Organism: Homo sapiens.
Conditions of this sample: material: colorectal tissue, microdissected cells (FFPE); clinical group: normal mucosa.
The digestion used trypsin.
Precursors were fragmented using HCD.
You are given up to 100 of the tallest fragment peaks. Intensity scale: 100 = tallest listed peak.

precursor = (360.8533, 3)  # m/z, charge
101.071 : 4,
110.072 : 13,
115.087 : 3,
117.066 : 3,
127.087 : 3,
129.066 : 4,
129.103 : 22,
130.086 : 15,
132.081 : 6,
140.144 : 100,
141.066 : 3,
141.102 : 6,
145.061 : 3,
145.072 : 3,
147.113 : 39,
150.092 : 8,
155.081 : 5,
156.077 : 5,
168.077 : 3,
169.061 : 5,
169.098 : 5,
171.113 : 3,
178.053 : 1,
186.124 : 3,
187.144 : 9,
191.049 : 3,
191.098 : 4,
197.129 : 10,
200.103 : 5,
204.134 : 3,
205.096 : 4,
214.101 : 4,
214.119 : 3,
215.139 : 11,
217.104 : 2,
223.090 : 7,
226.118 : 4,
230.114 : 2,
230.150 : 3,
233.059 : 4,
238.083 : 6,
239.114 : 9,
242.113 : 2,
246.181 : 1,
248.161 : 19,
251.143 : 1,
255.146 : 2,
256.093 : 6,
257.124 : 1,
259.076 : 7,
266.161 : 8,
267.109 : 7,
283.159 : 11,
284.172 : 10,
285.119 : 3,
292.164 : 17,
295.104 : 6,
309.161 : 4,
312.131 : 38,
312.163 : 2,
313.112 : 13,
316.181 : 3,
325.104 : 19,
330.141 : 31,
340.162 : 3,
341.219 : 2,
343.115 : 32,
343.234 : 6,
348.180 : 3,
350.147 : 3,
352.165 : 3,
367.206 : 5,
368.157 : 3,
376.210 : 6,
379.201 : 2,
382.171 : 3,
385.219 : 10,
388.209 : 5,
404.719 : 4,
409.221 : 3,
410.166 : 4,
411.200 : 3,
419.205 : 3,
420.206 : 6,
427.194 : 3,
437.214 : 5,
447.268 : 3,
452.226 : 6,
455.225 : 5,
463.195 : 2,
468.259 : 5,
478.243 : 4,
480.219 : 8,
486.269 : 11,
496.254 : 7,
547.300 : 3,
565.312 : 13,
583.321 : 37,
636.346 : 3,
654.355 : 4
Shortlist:
  QGSGPAPTTHK (prob. 99%)
Modified residues: none | Theoretical neutral mass: 1079.5360 Da | Error: +1.9 ppm | Matched intensity: 45% | Bond coverage: 8 of 10
What each peak is: [(147.113, "y_1"), (284.172, "y_2"), (385.219, "y_3"), (486.269, "y_4"), (583.321, "y_5"), (292.164, "y_5^2+"), (654.355, "y_6"), (376.210, "y_7^2+"), (404.719, "y_8^2+"), (330.141, "b_4"), (427.194, "b_5"), (129.103, "y_1-18"), (130.086, "y_1-17"), (266.161, "y_2-18"), (367.206, "y_3-18"), (468.259, "y_4-18"), (565.312, "y_5-18"), (283.159, "y_5-18^2+"), (636.346, "y_6-18"), (168.077, "b_2-18"), (169.061, "b_2-17"), (256.093, "b_3-17"), (312.131, "b_4-18"), (313.112, "b_4-17"), (410.166, "b_5-17"), (480.219, "b_6-18"), (101.071, "a_1"), (226.118, "int(GPA)"), (242.113, "int(SGP)"), (340.162, "int(TTH)"), (437.214, "int(PTTH)"), (110.072, "H immonium")]